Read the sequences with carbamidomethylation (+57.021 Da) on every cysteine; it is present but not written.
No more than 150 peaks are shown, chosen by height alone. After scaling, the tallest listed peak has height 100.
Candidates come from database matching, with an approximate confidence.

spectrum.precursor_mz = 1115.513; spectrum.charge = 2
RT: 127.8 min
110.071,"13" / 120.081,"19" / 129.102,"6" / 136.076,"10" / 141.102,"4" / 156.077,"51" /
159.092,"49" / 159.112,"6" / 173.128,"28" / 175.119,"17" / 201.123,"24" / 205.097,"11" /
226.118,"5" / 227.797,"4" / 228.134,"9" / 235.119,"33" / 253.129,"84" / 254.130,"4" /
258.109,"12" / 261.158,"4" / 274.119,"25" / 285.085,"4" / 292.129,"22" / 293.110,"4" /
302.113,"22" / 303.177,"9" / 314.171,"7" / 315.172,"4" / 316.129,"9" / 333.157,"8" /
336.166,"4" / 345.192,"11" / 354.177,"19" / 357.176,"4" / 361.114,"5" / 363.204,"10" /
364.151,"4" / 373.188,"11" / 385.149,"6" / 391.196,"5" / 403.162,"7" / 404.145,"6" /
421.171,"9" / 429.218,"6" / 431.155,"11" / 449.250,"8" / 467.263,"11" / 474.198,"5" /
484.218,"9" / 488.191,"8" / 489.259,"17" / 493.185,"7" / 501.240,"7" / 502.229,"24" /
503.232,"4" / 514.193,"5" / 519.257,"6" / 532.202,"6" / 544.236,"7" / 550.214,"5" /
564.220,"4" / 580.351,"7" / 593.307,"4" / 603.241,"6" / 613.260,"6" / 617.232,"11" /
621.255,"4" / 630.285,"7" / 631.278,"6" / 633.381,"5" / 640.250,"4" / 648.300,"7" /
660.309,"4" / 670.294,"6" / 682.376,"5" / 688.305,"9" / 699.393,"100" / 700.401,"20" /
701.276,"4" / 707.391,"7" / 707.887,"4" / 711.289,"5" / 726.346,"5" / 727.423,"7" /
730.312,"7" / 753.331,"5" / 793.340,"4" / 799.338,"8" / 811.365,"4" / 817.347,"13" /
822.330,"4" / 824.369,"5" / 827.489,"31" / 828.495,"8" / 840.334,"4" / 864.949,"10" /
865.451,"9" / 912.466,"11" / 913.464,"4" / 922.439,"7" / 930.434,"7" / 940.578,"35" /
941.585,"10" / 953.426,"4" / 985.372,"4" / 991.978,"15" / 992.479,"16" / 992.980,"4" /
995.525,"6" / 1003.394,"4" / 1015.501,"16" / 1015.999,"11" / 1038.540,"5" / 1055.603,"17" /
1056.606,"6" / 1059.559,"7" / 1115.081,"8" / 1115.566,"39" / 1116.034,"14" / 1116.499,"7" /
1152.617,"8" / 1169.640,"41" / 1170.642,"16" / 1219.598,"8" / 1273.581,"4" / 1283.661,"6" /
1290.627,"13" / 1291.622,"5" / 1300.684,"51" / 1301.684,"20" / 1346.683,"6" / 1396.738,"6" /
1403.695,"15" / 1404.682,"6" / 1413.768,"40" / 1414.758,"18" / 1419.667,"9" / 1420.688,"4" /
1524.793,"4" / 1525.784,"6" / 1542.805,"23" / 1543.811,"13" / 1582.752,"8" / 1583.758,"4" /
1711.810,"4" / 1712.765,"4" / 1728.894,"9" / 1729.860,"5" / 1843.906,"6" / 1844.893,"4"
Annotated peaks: 156.077 is y(1)+ +H; 253.129 is y(2)+ +P; 354.177 is y(3)+ +T; 467.263 is y(4)+ +L; 580.351 is y(5)+ +I; 727.423 is y(6)+ +F; 1059.559 is y(9)+ +FGQ; 1219.598 is y(10)+ +C; 1290.627 is y(11)+ +A; 1419.667 is y(12)+ +E; 1582.752 is y(13)+ +Y; 205.097 is b(2)+ +FG; 292.129 is b(3)+ +S; 391.196 is b(4)+ +V; 519.257 is b(5)+ +Q; 648.300 is b(6)+ +E; 811.365 is b(7)+ +Y; 235.119 is y(2)-H2O+; 336.166 is y(3)-H2O+; 449.250 is y(4)-H2O+; 1273.581 is y(11)-NH3+; 274.119 is b(3)-H2O+; 373.188 is b(4)-H2O+; 501.240 is b(5)-H2O+; 502.229 is b(5)-NH3+; 630.285 is b(6)-H2O+; 631.278 is b(6)-NH3+; 793.340 is b(7)-H2O+; 363.204 is a(4)+; 333.157 is FGQ internal; 357.176 is VQE internal; 364.151 is YEA internal; 403.162 is QEY-H2O internal; 421.171 is QEY internal; 493.185 is CFGQ internal; 550.214 is QEYE internal; 110.071 is imm(H); 120.081 is imm(F); 136.076 is imm(Y); 254.130 is y(2)+ M+1; 503.232 is b(5)-NH3+ M+1; 1291.622 is y(11)+ M+1; 1583.758 is y(13)+ M+1
Interpretation: FGSVQEYEACFGQFILTPH
Confidence in the match: 0.99
Lower-ranked matches: -
Modified residues: only the fixed ones
Molecular formula: C103H144N24O30S
Calculated mass: 2229.0201 Da
Bond coverage: 15 of 18
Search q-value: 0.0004
From protein: Multifunctional protein CAD (Cad, B2RQC6)
Protein's organism: Mus musculus
Precursor neutral mass: 2229.011 Da
Specificity: one end was not made by the enzyme
Order taken from the database: F1-G2, F11-Q13

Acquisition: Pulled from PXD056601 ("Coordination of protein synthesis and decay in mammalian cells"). Derived from Mus musculus. Protein cleavage by trypsin. Mass spectrometer Orbitrap Exploris 480, fragmentation HCD.